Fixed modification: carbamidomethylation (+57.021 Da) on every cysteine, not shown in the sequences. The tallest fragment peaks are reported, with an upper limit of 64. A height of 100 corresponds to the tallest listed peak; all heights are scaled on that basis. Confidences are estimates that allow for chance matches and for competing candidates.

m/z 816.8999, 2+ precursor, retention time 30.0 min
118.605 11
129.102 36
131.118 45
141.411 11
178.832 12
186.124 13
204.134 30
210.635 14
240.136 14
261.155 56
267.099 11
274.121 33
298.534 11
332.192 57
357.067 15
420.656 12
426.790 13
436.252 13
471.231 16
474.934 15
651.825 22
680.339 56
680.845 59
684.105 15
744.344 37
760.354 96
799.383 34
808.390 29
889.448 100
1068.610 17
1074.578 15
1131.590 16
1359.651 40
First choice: LCGGGGGGKPNFAQAGGK - 0.99
Modified residues: only the fixed ones; Formula: C68H109N23O22S; Bonds covered: 9 of 17; Neutral mass: 1631.785 Da; Residues whose order the peaks leave open: G8-K9, P10-Q14, G17-K18
Explained peaks:
* 129.102 = y1-H2O
* 186.124 = y2-H2O
* 204.134 = y2
* 261.155 = y3
* 274.121 = b2
* 332.192 = y4
* 651.825 = y15^2
* 680.339 = y16^2
* 680.845 = y16^2 M+1
* 744.344 = b9
* 760.354 = y17^2
* 808.390 = p-NH3^2
* 889.448 = y9
* 1074.578 = y11
* 1131.590 = y12

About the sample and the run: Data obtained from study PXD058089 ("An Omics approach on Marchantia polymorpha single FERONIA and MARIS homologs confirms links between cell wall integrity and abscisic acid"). Sample species: Marchantia polymorpha. Recorded for this sample: run type: fraction series; material: thallus with rhizoids; pooled conditions: Tak-1, Tak-2, Mpfer-1, Mpmri-1; extract: strong cation exchange fractionation; fraction: SCX fraction 8. Proteolysis: trypsin. For these measurements the instrument was Q Exactive Plus and fragmentation was done by HCD.